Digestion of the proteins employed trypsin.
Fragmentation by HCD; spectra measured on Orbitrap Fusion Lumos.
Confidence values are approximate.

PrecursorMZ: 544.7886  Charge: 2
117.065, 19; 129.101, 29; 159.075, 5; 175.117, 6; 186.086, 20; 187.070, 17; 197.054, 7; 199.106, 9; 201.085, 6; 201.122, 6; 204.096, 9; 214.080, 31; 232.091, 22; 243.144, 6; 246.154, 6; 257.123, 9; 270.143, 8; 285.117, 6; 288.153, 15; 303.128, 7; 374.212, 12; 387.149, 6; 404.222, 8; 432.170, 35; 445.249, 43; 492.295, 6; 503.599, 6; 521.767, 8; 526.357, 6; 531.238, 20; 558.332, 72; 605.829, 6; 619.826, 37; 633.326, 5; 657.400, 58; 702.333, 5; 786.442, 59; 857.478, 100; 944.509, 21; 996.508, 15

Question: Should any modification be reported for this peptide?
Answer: Yes. Modification list: carbamidomethylation on the N-terminus.

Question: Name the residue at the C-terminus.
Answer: Arginine, symbol R.

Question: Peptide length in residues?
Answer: 10 residues long.

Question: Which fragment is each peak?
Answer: y1 at 175.117, y2 at 246.154, y3 at 374.212, y4 at 445.249, y5 at 558.332, y6 at 657.400, y7 at 786.442, y8 at 857.478, y9 at 944.509, b2 at 232.091, b3 at 303.128, b4 at 432.170, b5 at 531.238, b2-H2O at 214.080, b3-H2O at 285.117, a1 at 117.065, a2 at 204.096, SA internal at 159.075, AE internal at 201.085

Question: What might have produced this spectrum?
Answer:
1. [Carbamidomethyl]-SSAEVIAQAR | 0.85

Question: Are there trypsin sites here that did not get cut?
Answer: None were missed.